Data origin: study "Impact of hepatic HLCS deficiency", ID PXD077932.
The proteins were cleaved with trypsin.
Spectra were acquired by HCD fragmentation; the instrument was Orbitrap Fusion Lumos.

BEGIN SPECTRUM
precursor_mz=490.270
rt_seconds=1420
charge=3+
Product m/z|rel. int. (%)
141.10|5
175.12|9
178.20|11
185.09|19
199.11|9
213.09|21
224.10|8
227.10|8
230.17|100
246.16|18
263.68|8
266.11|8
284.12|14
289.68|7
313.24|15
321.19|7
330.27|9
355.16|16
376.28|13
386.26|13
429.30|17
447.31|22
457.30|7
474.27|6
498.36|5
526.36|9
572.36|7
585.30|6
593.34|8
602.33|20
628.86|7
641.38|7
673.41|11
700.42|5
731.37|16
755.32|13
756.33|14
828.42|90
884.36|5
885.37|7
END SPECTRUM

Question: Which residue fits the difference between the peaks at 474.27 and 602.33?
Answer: Delta = 128.06; match: glutamine (Q) (residue mass 128.06).

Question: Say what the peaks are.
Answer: 175.12 -> y1, 185.09 -> a2, 199.11 -> PE-CO internal, 213.09 -> b2, 227.10 -> PE internal, 230.17 -> intact tag, 246.16 -> y2, 266.11 -> b3-H2O, 284.12 -> b3, 321.19 -> b4(2+), 355.16 -> PEQ internal, 429.30 -> AK(+229.16) internal, 474.27 -> y4, 526.36 -> PAK(+229.16) internal, 585.30 -> y5-NH3, 593.34 -> y8(2+), 602.33 -> y5, 628.86 -> y9(2+), 641.38 -> b4, 731.37 -> y6, 828.42 -> y7

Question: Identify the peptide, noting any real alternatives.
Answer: DPAK(+229.16)PEQVEAR, very strong, 99%

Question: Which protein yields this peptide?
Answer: Perilipin-3 (Plin3, Q9DBG5), residues 319 to 329.

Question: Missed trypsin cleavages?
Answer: No site was missed.

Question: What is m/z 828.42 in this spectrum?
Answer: m/z 828.42 is labelled y7, which refers to the last 7 residues (PEQVEAR), charge 1+.